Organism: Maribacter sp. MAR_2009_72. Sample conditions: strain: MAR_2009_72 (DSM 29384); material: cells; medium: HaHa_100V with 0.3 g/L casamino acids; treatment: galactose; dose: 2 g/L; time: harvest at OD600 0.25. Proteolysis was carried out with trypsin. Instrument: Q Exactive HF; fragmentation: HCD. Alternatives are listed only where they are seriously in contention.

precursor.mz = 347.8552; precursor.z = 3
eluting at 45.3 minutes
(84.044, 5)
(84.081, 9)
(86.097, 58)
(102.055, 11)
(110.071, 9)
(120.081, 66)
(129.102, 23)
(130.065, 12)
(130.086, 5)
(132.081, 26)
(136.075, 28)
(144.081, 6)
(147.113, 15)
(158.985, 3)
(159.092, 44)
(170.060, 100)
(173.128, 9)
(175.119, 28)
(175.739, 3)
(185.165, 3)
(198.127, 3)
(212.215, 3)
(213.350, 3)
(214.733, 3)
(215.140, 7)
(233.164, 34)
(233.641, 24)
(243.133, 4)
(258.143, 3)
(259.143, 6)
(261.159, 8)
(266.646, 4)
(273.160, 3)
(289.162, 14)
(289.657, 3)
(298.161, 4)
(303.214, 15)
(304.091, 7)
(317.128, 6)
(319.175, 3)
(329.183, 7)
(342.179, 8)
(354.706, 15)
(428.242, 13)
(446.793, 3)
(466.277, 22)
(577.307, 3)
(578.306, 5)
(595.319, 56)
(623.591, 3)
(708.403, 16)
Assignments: 175.119 -> y1 | 303.214 -> y2 | 466.277 -> y3 | 233.641 -> y3(2+) | 595.319 -> y4 | 298.161 -> y4(2+) | 708.403 -> y5 | 354.706 -> y5(2+) | 428.242 -> y6(2+) | 577.307 -> y4-H2O | 289.162 -> y4-H2O(2+) | 342.179 -> prec-NH3(3+) | 215.140 -> int LE-CO | 233.164 -> int FL-CO | 243.133 -> int LE | 261.159 -> int FL | 84.044 -> E-H2O immonium | 84.081 -> K-NH3 immonium | 86.097 -> L/I immonium | 102.055 -> E immonium | 120.081 -> F immonium | 136.075 -> Y immonium | 159.092 -> W immonium
Peptide call: WFLEYKR
Match probability: 0.99
Molecular formula: C52H72N12O11; Calculated monoisotopic mass: 1040.5444 Da; Precursor error: -0.6 ppm; Bonds covered: 6 of 6; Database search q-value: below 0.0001; Precursor neutral mass: 1040.544 Da